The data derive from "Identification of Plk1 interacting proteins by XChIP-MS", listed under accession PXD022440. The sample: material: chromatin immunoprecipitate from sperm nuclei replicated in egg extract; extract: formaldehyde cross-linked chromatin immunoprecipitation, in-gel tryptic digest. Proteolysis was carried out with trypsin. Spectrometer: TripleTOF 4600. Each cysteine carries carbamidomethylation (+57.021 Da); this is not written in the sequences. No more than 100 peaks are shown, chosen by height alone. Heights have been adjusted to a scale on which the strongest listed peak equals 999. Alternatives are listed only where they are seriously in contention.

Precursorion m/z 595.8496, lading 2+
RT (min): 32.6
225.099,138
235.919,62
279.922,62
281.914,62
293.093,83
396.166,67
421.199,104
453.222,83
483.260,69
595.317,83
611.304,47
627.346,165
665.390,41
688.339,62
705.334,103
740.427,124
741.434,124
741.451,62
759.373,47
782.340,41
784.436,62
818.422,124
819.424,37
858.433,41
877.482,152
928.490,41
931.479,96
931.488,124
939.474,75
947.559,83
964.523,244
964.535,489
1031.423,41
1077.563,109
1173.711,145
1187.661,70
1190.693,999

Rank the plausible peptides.
IISHLTHELK 0.99

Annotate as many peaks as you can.
y5	627.346
b6	665.390
y6	740.427
b7-H2O	784.436
y7	877.482
b8	931.488
y8	964.523

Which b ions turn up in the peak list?
b6 and b8.

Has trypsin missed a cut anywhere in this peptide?
Zero missed sites.

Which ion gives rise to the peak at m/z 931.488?
The peak at m/z 931.488 is b8: the first 8 residues (IISHLTHE), charge 1+.